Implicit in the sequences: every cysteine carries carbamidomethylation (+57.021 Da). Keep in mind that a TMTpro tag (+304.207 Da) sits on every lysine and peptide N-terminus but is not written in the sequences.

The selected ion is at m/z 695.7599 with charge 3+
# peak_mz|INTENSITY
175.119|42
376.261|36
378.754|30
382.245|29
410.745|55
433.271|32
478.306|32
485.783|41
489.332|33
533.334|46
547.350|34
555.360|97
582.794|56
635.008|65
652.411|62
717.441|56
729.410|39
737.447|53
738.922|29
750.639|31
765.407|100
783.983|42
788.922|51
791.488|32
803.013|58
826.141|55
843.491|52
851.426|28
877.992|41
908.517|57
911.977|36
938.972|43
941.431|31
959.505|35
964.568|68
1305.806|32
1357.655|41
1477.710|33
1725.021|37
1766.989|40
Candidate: TLAFTYKPPGLLR
Estimated confidence: leaning
Alternative assignments: none in contention
Neutral mass: 2084.258 Da
Labelled peaks:
175.119 y1
555.360 y5
652.411 y6
717.441 b7++
737.447 b4
783.983 y11++

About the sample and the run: Derived from Homo sapiens. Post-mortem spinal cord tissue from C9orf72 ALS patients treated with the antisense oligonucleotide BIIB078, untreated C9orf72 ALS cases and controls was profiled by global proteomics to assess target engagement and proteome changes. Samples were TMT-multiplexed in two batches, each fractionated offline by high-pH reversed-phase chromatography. Sample conditions: run type: fraction series; material: spinal cord tissue; extract: high-pH reversed-phase peptide fraction; fraction: 55. Enzyme used for proteolysis: trypsin. Instrument: Orbitrap Astral, HCD.